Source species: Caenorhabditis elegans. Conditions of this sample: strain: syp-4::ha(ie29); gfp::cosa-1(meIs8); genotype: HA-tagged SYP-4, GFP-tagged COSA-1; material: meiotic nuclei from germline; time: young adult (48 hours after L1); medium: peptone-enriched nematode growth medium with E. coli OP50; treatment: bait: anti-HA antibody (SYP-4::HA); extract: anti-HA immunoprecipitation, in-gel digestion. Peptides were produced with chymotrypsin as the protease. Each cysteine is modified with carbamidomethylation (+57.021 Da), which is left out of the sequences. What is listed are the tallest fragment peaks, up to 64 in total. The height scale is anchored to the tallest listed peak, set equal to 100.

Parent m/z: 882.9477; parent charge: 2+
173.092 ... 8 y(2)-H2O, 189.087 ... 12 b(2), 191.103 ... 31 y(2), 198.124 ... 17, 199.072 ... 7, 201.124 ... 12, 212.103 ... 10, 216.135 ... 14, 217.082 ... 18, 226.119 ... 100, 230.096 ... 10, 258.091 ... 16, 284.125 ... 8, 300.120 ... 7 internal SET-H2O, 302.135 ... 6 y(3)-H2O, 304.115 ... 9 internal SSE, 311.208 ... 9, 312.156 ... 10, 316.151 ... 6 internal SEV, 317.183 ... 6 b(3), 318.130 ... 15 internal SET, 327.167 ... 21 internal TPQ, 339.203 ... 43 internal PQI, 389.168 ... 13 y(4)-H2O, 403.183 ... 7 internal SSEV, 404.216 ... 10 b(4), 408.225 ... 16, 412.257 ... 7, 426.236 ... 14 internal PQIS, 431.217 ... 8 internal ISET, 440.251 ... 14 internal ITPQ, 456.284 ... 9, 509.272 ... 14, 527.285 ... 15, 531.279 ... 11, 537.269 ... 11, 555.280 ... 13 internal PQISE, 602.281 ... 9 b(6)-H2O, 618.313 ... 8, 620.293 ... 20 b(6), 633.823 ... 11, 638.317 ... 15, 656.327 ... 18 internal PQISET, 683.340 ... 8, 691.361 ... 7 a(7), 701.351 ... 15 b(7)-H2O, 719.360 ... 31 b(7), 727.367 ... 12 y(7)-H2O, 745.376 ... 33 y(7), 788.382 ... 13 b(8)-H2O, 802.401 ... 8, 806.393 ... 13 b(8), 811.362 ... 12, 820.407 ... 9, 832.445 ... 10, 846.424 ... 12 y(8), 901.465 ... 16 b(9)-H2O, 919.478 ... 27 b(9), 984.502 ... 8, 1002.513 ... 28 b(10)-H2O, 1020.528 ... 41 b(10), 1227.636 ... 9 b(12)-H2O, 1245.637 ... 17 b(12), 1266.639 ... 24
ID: TSKSSEVSITPQISETA (99%)
Precursor error: +1.1 ppm | Backbone bonds with an ion: 10 of 16 | Protein: Synaptonemal complex protein 4 (syp-4, Q9N5K3) | Location: 289-305 | Species: Caenorhabditis elegans | Termini: one end was not made by the enzyme | Order not fixed by the main ion series: T1-S2, S5-E6, P11-Q12, I13-E15, T16-A17